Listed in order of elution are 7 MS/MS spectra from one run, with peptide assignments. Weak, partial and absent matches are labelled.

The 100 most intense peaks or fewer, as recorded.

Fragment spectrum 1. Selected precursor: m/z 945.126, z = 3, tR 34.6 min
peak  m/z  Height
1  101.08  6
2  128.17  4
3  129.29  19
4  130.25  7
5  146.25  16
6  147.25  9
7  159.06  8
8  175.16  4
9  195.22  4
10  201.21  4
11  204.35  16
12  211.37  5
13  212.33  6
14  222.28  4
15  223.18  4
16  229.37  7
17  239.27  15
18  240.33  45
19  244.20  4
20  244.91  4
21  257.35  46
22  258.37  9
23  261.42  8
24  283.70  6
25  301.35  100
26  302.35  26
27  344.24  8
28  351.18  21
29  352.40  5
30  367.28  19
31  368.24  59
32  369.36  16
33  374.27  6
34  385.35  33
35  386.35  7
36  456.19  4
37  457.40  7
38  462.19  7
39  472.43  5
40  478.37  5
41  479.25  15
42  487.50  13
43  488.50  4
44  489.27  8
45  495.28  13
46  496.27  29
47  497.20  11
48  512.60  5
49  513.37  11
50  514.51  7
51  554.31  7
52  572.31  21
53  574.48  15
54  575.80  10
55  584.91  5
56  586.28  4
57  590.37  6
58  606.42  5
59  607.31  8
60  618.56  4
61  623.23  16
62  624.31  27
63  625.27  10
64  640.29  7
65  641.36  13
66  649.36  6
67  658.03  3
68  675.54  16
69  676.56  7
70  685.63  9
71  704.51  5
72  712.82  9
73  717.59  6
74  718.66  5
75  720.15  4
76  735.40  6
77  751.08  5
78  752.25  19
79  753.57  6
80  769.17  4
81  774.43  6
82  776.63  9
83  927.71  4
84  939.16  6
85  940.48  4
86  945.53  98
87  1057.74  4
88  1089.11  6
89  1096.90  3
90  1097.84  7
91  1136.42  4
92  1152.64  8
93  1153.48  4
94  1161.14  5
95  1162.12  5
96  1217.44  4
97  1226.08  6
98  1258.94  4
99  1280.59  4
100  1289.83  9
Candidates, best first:
#1 QQQQQQQQQQQQQQQHVTSWPGK via the M+1 peak [30%]
#2 QQQQQQQQQQQQQQ[+0.9840]QHVTSWPGK [20%]
#3 QQQQQQQQQQQQQQQ[+0.9840]HVTSWPGK [20%]
#4 QQQQQQQQQQQQ[+0.9840]QQQHVTSWPGK [5%]
Measured neutral mass: 2832.356 Da (M+1 peak)
Annotated peaks (first sequence): 129.29 y(1)-H2O+ or b(2)++; 147.25 y(1)+; 204.35 y(2)+; 229.37 a(2)+; 239.27 b(2)-H2O+; 240.33 b(2)-NH3+; 257.35 b(2)+; 301.35 y(3)+; 367.28 b(3)-H2O+; 368.24 b(3)-NH3+; 369.36 b(3)-NH3+ M+1; 385.35 b(3)+; 386.35 b(3)+ M+1; 487.50 y(4)+; 488.50 y(4)+ M+1; 513.37 b(4)+; 574.48 y(5)+; 641.36 b(5)+ or b(10)++; 675.54 y(6)+; 676.56 y(6)+ M+1; 712.82 y(12)++; 776.63 y(13)++; 1096.90 y(18)++

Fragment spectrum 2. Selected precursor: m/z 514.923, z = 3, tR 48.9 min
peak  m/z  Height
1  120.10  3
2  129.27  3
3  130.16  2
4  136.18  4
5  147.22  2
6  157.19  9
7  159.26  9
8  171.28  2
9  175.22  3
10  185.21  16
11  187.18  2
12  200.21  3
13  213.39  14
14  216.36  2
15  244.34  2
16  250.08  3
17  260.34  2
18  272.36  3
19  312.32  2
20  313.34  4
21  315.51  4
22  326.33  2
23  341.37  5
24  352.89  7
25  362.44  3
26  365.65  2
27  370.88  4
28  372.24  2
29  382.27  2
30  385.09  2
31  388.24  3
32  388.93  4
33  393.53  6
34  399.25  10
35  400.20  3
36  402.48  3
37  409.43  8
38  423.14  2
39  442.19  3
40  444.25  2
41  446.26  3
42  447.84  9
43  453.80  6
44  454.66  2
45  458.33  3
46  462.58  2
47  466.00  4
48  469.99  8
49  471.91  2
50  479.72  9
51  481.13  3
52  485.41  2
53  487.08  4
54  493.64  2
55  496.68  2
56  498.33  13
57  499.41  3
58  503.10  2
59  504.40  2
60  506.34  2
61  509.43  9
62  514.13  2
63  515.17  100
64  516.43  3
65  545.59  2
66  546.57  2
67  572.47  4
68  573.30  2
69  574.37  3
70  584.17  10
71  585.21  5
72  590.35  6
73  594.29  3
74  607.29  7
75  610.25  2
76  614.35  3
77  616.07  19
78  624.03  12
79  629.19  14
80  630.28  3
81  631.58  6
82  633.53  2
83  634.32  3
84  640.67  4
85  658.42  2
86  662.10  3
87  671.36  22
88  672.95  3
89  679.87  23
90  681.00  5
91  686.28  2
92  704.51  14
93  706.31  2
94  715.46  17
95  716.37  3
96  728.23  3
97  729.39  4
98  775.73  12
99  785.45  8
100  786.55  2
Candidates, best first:
#1 LAQSN[+0.9840]GWGVMVSHR [90%]
Intensity explained: 22%; Measured neutral mass: 1541.747 Da
Annotated peaks: 157.19 a(2)+ or y(1)-H2O+; 159.26 imm(W); 175.22 y(1)+; 185.21 b(2)+; 399.25 y(3)+; 498.33 y(4)+; 499.41 y(4)+ M+1; 572.47 y(10)++; 616.07 y(11)++; 679.87 y(12)++; 715.46 y(13)++; 785.45 y(7)+; 786.55 y(7)+ M+1

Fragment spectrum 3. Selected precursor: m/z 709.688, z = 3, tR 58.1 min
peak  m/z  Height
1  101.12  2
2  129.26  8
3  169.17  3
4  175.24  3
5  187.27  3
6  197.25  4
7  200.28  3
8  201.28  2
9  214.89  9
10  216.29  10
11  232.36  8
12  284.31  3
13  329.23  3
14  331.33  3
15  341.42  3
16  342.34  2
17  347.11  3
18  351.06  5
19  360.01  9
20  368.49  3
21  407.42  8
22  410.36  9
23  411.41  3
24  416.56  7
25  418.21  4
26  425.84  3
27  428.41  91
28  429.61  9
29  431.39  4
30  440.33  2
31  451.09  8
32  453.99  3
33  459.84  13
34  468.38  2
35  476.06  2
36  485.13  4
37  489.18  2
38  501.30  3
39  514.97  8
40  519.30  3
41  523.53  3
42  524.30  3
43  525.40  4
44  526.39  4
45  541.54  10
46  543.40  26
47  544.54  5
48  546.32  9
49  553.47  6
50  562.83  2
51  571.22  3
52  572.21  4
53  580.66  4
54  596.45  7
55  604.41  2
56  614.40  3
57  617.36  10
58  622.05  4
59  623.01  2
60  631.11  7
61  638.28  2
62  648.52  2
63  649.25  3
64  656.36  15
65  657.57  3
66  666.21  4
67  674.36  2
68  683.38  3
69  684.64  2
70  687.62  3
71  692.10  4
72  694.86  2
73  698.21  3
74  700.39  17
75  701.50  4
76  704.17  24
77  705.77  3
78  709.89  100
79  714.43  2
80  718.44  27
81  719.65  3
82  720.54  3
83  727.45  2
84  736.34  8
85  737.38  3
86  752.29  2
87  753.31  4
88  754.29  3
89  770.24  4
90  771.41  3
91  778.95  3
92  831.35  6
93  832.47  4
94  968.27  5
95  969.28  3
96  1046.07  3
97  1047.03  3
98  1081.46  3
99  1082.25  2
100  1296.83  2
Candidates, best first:
#1 KAC[+57.0215]ADATLSQITN[-17.0265]NIDPVGR [50%]
#2 KAC[+57.0215]ADATLSQITNN[-17.0265]IDPVGR [25%]
Measured neutral mass: 2126.042 Da
Annotated peaks (first sequence): 175.24 y(1)+; 200.28 b(2)+; 214.89 y(4)++; 216.29 b(4)++; 232.36 y(2)+; 331.33 y(3)+; 360.01 b(7)++; 407.42 b(8)-H2O++; 410.36 y(4)-H2O+; 428.41 y(4)+; 431.39 b(4)+; 459.84 b(9)++; 514.97 b(10)-H2O++; 525.40 y(5)-H2O+; 541.54 y(10)++; 543.40 y(5)+; 544.54 y(5)+ M+1; 546.32 b(5)+; 617.36 b(6)+; 656.36 y(6)+; 700.39 b(7)-H2O+; 701.50 b(7)-H2O+ M+1; 704.17 prec-H2O+++; 718.44 b(7)+; 736.34 b(14)++; 1296.83 y(12)+

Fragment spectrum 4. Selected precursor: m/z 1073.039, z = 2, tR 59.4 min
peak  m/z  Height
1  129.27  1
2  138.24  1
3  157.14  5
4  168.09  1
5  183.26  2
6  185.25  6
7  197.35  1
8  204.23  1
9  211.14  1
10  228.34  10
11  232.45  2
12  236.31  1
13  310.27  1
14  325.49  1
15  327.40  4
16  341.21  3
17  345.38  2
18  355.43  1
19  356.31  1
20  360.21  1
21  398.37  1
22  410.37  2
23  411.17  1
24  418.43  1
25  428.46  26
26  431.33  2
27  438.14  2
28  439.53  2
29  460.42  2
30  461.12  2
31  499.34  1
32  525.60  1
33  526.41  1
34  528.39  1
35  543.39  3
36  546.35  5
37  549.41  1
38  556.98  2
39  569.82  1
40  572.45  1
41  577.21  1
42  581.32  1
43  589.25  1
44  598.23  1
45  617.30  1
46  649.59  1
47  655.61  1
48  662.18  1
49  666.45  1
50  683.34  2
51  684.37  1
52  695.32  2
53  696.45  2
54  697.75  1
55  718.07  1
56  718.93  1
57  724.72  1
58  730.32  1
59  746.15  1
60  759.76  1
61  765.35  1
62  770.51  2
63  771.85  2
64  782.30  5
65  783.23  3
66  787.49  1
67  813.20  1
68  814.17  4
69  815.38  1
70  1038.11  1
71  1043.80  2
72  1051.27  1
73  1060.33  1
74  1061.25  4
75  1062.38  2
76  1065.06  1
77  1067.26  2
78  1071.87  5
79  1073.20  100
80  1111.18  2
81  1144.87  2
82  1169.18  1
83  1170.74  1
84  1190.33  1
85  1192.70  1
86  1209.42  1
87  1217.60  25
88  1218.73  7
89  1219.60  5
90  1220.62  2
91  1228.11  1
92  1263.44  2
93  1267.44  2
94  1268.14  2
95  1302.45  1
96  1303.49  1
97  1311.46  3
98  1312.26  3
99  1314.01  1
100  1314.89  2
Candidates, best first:
#1 KAC[+57.0215]ADATLSQITN[+0.9840]NIDPVGR [35%]
#2 KAC[+57.0215]ADATLSQ[+0.9840]ITNNIDPVGR [30%]
#3 KAC[+57.0215]ADATLSQITNNIDPVGR via the M+1 peak [25%]
Measured neutral mass: 2144.063 Da
Annotated peaks (first sequence): 157.14 y(1)-H2O+; 183.26 b(2)-NH3+; 360.21 b(3)+; 410.37 y(4)-H2O+; 428.46 y(4)+; 431.33 b(4)+; 528.39 b(5)-H2O+; 543.39 y(5)+; 546.35 b(5)+; 617.30 b(6)+; 770.51 y(7)+; 1314.89 y(12)+

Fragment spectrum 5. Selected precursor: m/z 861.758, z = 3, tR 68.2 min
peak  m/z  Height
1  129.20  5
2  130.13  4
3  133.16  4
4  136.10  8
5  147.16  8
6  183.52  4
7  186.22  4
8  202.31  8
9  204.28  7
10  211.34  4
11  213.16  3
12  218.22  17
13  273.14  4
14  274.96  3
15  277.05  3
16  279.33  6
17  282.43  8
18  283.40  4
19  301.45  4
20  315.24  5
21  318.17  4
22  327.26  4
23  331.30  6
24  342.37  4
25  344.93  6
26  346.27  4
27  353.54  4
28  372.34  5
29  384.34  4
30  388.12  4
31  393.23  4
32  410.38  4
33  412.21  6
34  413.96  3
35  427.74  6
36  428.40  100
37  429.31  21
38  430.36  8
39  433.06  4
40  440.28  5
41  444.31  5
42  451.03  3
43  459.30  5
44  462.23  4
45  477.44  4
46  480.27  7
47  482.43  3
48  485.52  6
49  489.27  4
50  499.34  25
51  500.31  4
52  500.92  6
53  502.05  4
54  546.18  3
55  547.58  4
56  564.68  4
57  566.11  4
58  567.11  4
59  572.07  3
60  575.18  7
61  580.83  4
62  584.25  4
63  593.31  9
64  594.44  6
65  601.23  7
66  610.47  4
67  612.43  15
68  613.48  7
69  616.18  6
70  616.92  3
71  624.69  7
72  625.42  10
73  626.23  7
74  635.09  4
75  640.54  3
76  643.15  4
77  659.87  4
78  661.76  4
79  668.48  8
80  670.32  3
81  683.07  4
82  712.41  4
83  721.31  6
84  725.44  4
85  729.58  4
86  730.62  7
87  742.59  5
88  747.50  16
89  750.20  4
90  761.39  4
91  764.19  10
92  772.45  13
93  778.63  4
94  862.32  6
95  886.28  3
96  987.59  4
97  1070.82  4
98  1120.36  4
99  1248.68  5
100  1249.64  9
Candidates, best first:
#1 YDNSLK[+43.0058]IVSNASC[+57.0215]TTNC[+57.0215]LAPLAK [90%]
Intensity explained: 39%; Measured neutral mass: 2582.252 Da
Annotated peaks: 147.16 y(1)+; 218.22 y(2)+; 331.30 y(3)+; 393.23 b(3)+; 428.40 y(4)+; 429.31 y(4)+ M+1; 462.23 b(4)-H2O+; 480.27 b(4)+; 499.34 y(5)+; 500.31 y(5)+ M+1; 593.31 b(5)+; 612.43 y(6)+; 613.48 y(6)+ M+1; 747.50 b(6)-NH3+; 772.45 y(7)+; 987.59 y(9)+

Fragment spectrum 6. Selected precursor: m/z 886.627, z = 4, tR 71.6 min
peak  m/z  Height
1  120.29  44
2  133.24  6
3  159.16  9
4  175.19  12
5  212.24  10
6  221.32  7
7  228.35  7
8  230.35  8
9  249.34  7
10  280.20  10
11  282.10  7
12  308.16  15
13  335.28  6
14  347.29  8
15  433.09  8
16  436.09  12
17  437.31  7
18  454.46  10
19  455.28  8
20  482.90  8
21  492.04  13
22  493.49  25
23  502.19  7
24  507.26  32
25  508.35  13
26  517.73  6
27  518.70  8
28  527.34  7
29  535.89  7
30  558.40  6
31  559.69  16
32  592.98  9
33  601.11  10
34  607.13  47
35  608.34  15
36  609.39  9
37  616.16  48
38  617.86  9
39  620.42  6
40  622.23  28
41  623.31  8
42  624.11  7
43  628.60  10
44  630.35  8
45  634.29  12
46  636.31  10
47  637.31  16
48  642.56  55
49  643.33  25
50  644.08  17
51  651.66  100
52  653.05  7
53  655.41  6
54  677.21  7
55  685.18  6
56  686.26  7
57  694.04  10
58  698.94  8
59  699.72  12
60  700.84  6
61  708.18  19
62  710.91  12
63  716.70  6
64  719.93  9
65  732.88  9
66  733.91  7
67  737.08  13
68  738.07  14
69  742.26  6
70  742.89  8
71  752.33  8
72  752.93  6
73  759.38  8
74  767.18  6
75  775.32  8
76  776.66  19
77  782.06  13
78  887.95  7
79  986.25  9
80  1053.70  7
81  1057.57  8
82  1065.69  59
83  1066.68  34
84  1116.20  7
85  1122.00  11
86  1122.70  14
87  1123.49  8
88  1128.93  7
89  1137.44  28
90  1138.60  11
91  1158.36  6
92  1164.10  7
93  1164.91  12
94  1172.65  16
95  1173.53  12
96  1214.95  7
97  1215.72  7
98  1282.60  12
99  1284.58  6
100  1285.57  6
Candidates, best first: none found
Measured neutral mass: 3542.479 Da

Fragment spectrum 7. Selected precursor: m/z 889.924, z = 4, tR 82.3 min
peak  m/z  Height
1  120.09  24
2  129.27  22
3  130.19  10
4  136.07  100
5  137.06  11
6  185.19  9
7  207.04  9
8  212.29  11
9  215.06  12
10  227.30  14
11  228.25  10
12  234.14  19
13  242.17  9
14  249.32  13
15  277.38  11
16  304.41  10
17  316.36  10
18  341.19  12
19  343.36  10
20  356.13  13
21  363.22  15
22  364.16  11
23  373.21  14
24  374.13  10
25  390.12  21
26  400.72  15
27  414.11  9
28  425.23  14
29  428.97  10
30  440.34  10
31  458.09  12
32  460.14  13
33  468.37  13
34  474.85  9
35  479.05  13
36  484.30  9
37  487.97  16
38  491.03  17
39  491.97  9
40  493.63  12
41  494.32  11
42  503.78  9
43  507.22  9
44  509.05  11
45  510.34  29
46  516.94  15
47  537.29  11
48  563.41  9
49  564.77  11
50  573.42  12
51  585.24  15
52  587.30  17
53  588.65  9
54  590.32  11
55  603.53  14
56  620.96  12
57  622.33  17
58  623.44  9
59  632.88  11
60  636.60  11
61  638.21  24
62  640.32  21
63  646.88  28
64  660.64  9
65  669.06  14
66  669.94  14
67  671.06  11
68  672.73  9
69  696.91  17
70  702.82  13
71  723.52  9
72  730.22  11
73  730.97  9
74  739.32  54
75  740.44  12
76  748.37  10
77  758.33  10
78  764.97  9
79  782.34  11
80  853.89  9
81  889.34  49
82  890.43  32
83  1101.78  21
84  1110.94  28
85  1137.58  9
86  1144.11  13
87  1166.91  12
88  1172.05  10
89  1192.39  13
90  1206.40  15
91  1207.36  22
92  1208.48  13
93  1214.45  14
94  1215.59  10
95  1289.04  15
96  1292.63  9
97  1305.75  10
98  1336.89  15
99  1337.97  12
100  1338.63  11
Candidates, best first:
#1 KSPLTIC[+57.0215]FPEYPGSNTYEDAAAYIQTQFESK via the M+1 peak [40%]
#2 KSPLTIC[+57.0215]FPEYPGSN[+0.9840]TYEDAAAYIQTQFESK [25%]
#3 KSPLTIC[+57.0215]FPEYPGSNTYEDAAAYIQ[+0.9840]TQFESK [15%]
Measured neutral mass: 3555.667 Da (M+1 peak)
Annotated peaks (first sequence): 120.09 imm(F); 136.07 imm(Y); 234.14 y(2)+; 363.22 y(3)+; 400.72 b(7)++; 510.34 y(4)+; 587.30 b(10)++; 638.21 y(5)+; 640.32 b(6)+; 669.06 b(11)++; 739.32 y(6)+; 740.44 y(6)+ M+1; 1207.36 b(22)++; 1214.45 y(10)+; 1215.59 y(10)+ M+1; 1338.63 y(12)-H2O+

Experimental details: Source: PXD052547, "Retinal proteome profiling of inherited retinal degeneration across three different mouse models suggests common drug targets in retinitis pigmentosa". Source organism: Mus musculus. The study profiles the retinal proteome of three inherited retinal degeneration mouse models (rd10, RhoP23H/WT and Rpe65 knockout) against age- and sex-matched wild-type mice to find shared disease pathways and drug targets in retinitis pigmentosa. Cohorts were raised at two institutions and measured in three facilities with data-dependent or data-independent acquisition. The runs here are P23H heterozygous retinas from one data-dependent acquisition cohort. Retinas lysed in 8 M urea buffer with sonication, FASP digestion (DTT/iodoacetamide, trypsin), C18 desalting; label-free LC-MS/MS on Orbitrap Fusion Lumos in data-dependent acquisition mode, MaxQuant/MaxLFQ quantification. Sample conditions: material: retina; genotype: RhoP23H/WT heterozygous; health: retinitis pigmentosa model (autosomal dominant). The proteins were cleaved with trypsin. MS instrument: Orbitrap Fusion Lumos | fragmentation: HCD. Fragment masses are of low resolution, good to about 0.5 m/z.